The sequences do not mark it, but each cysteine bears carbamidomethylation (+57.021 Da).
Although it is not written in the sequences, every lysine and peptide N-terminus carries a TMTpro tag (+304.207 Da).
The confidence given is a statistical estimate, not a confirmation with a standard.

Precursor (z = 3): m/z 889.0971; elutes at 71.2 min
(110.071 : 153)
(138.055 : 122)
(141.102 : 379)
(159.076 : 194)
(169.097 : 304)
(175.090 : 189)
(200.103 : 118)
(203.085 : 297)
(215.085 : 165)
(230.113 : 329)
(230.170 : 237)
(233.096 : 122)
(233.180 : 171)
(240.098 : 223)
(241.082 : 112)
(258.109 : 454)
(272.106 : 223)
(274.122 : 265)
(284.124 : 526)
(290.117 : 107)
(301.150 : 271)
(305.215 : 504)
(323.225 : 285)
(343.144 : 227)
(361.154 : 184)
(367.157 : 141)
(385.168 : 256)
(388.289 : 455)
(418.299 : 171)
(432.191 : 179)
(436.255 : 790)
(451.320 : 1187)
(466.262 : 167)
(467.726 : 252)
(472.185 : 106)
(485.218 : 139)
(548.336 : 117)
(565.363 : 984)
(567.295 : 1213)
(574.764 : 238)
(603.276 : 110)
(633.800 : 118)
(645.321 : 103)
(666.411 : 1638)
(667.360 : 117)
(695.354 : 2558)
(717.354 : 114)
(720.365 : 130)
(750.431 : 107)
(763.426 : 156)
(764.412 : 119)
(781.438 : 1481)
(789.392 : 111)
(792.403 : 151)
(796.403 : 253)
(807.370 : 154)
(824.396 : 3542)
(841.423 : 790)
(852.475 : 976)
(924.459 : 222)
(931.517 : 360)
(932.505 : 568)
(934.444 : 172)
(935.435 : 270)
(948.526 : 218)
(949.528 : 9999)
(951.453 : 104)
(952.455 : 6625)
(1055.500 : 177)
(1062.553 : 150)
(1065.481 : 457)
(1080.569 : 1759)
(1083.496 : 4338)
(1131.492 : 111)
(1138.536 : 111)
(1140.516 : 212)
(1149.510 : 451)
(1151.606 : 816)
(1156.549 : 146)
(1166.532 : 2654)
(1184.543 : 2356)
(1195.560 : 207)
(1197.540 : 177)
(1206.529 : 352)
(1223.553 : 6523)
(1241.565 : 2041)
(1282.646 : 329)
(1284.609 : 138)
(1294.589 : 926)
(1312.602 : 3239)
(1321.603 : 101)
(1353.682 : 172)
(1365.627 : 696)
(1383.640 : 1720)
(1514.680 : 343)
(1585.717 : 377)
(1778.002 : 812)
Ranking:
#1 MMQEQMTGAAMAMPADTNK (confident)
Modified residues: only the fixed ones
Molecular formula: C97[13C]14H187N25[15N]4O35S5
Monoisotopic mass: 2664.2699 Da
Error: -0.2 ppm
Backbone bonds with an ion: 18 of 18
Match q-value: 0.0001
Species: Rattus norvegicus
Peak labels: int(PA-CO) at 141.102, int(TG) at 159.076, int(PA) at 169.097, int(AM-CO) at 175.090, int(GAA) at 200.103, int(AM) at 203.085, int(MT-H2O) at 215.085, int(TGA) at 230.113, int(MT) at 233.096, int(QE-H2O) at 240.098, int(QE) at 258.109, int(MTG-H2O) at 272.106, int(AAM) at 274.122, int(PAD) at 284.124, int(MTG) at 290.117, int(TGAA) at 301.150, cleaved tag at 305.215, int(QMT-H2O) at 343.144, int(QMT) at 361.154, b1 at 436.255, y1 at 451.320, y6-H2O 2+ at 466.262, y2-NH3 at 548.336, y2 at 565.363, b2 at 567.295, y3 at 666.411, a3 at 667.360, b3 at 695.354, y4-H2O at 763.426, y4-NH3 at 764.412, y4 at 781.438, a4 at 796.403, b4-NH3 at 807.370, b4 at 824.396, y5 at 852.475, a5 at 924.459, y6-H2O at 931.517, y6-NH3 at 932.505, b5-H2O at 934.444, b5-NH3 at 935.435, y6 at 949.528, b5 at 952.455, a6 at 1055.500, y7-H2O at 1062.553, b6-H2O at 1065.481, y7 at 1080.569, b6 at 1083.496, y8 at 1151.606, a7 at 1156.549, b7-H2O at 1166.532, b7 at 1184.543, b8-H2O at 1223.553, b8 at 1241.565, y9 at 1282.646, a9 at 1284.609, b9-H2O at 1294.589, b9 at 1312.602, y10 at 1353.682, b10-H2O at 1365.627, b10 at 1383.640, b11 at 1514.680, b12 at 1585.717

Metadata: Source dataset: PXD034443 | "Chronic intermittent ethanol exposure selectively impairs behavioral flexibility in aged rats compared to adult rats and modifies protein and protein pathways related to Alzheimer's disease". The sample comes from Rattus norvegicus. Experimental condition: material: hippocampus; time: aged (70 weeks old at start); tmt mix: ethanol gavage and water gavage rats; fraction: 3. The digestion used trypsin. Measured on Q Exactive HF.